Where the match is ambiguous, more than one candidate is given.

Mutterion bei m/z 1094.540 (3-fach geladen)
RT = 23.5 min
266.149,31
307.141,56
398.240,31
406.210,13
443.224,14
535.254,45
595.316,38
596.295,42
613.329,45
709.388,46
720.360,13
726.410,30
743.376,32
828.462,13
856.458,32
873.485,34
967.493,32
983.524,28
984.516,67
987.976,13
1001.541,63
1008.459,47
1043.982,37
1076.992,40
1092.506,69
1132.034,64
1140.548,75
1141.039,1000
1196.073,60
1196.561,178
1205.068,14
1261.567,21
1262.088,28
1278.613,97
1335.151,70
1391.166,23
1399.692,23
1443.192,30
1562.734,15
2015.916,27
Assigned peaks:
  266.15 internal-PPA
  307.14 y2
  398.24 b4
  406.21 y3
  443.22 internal-LNSQ
  535.25 y4
  595.32 b6-H2O
  596.30 b6-NH3
  613.33 b6
  709.39 b7-NH3
  726.41 b7
  856.46 b8-NH3
  873.49 b8
  983.52 b9-H2O
  984.52 b9-NH3
  1001.54 b9
  1008.46 y18^2
  1043.98 y19^2
  1092.51 y20^2
  1132.03 y21-H2O^2
  1141.04 y21^2
  1196.07 y22-H2O^2
  1196.56 y22-NH3^2
  1205.07 y22^2
  1278.61 y23^2
  1335.15 y24^2
  2015.92 y18
Best match: LGLNSQLFQPPAPEVELGPSRGQESN[+0.9840]EVC[+57.0215]K (likely, 75%) / LGLNSQLFQPPAPEVELGPSRGQ[+0.9840]ESNEVC[+57.0215]K (unlikely, 10%) / another sequence or form (unlikely, 15%)
Same sequence; the site is what is uncertain.
Source protein: ADAMTS-like protein 2 (Adamtsl2, Q7TSK7) | Protein positions: 386-415 | Taxon: Mus musculus

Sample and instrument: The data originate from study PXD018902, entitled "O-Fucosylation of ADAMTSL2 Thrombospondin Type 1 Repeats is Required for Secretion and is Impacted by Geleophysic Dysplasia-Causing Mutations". Sampled organism(s): Mus musculus. Recorded for this sample: strain: HEK293T (expression host); material: purified recombinant ADAMTSL2-Myc-6xHis protein. Proteins were proteolysed with trypsin. The peptide ions were fragmented by HCD; the mass spectrometer was Q Exactive.